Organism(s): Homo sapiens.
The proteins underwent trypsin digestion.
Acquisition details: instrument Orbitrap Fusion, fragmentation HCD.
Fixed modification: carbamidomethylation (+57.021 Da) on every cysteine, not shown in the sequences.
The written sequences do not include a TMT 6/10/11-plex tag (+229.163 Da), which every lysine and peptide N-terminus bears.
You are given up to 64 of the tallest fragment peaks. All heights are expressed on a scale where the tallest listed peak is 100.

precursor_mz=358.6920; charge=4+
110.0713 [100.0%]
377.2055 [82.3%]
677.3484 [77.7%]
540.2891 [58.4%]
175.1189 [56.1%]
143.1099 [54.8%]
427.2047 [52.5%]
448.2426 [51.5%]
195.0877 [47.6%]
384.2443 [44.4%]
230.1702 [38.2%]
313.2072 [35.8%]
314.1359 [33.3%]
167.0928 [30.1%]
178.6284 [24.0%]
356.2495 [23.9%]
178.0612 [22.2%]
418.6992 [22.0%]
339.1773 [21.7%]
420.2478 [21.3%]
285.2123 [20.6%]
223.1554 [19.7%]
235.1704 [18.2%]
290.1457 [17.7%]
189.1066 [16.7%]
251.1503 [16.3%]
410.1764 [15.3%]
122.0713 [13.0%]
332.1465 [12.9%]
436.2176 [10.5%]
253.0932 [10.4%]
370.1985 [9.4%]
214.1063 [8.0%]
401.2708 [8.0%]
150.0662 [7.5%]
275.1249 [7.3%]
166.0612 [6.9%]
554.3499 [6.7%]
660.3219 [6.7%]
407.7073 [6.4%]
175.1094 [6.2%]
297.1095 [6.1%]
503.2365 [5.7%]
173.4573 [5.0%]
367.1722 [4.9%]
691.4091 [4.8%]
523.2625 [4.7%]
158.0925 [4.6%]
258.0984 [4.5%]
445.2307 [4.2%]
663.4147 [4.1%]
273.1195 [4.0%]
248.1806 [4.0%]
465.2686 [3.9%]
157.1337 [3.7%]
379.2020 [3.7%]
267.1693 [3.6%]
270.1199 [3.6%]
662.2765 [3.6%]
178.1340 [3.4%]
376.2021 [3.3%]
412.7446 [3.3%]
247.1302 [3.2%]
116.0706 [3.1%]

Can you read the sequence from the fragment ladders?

Charge 4+ and m/z 358.6920 put the neutral mass of the precursor at 1430.739 Da.

y ions: C-terminus first, starting mass water plus a proton (19.018):
y1 175.1189: +156.1011 = R
y2 290.1457: +115.0268 = D
y3 427.2047: +137.0590 = H
y4 540.2891: +113.0844 = L/I
y5 677.3484: +137.0593 = H
How far from the last y ion to MH+? 754.40 = residues left unassigned

b series, read from the N-terminus, beginning at a proton (1.007):
b1 377.2055: +376.1982 = M(+15.99) with the terminal +229.16
b2 448.2426: +71.0371 = A

The complement of y 677.3484 lies 307.16 from b 448.2426: residues left unassigned

From these steps alone: M(ox)A<gap 307.16>HLHDR. L stands for leucine or isoleucine, which have the same mass.

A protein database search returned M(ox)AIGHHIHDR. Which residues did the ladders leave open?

Gap 307.16 -> IGH (307.164)
Calculated mass 1430.740 Da; observed 1430.739 Da.

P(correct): 99%
Annotation: imm H = 110.0713, y_1-NH3 = 158.0925, internal GH-CO = 167.0928, y_1 = 175.1189, internal GH = 195.0877, y_3 2+ = 214.1063, internal HI-CO = 223.1554, tag ion = 230.1702, internal HH-CO = 247.1302, internal HI = 251.1503, internal HD = 253.0932, y_2-NH3 = 273.1195, internal HH = 275.1249, y_2 = 290.1457, internal GHH = 332.1465, y_5 2+ = 339.1773, b_1 = 377.2055, b_2-CH4SO = 384.2443, y_6 2+ = 407.7073, y_3-NH3 = 410.1764, a_2 = 420.2478, y_3 = 427.2047, y_7 2+ = 436.2176, internal IGHH = 445.2307, b_2 = 448.2426, internal HIHD = 503.2365, y_4-NH3 = 523.2625, y_4 = 540.2891, b_4-CH4SO = 554.3499, y_5-NH3 = 660.3219, y_5 = 677.3484, b_5-CH4SO = 691.4091